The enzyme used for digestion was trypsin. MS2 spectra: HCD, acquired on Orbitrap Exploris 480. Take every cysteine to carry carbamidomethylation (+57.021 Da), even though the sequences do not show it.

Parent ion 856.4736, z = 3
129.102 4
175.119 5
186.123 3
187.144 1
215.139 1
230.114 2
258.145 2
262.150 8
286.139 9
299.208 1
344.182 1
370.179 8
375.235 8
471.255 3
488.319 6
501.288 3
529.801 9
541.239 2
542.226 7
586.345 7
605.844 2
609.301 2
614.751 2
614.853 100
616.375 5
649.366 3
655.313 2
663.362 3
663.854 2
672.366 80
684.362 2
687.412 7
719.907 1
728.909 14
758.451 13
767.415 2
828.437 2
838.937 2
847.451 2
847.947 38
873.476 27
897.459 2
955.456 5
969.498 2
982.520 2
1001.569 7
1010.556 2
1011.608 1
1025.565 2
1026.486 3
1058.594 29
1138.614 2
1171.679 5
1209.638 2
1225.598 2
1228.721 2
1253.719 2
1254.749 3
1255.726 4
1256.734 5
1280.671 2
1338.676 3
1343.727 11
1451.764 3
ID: unidentified
Neutral mass: 2566.399 Da